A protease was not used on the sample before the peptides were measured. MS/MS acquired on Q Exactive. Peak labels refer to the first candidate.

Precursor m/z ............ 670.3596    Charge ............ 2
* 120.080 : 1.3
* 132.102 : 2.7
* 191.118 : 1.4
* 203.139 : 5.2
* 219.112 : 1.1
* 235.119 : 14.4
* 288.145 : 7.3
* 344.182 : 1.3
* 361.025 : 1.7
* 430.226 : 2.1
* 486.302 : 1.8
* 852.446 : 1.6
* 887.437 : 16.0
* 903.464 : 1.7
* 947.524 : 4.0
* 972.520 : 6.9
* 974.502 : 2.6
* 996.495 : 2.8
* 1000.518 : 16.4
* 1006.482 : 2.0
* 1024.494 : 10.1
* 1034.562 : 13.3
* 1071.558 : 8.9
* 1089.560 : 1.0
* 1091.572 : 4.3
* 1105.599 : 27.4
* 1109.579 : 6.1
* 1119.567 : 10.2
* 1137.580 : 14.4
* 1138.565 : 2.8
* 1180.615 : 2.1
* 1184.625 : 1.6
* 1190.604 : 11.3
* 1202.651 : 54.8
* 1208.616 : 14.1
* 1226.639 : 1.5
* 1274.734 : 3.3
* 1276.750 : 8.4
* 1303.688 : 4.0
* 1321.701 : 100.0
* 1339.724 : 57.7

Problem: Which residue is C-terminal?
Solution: Leucine or isoleucine, symbol L/I.

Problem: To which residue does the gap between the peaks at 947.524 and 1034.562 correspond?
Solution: gap=87.038; residue=serine (S); residue mass=87.032

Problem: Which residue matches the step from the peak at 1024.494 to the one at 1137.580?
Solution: The gap amounts to 113.086; the matching residue is leucine or isoleucine (L/I) at residue mass 113.084.

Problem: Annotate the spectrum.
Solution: y1 = 132.102 | y2 = 203.139 | y9 = 947.524 | y10 = 1034.562 | y11 = 1105.599 | y12 = 1202.651 | b2 = 235.119 | b10 = 1024.494 | b11 = 1137.580 | b12 = 1208.616 | b3-H2O = 288.145 | b10-H2O = 1006.482 | b11-H2O = 1119.567 | b12-H2O = 1190.604 | a10 = 996.495 | a11 = 1109.579 | a12 = 1180.615 | immonium F = 120.080

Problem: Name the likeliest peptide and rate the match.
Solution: HPASPRGSSFIAL
Chance of being right: 99%

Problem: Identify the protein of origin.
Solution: HAUS augmin-like complex subunit 5 (HAUS5, O94927), residues 484 to 496.

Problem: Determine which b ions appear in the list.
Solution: b2, b10, b11 and b12.

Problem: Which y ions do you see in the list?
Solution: y1, y2, y9, y10, y11 and y12.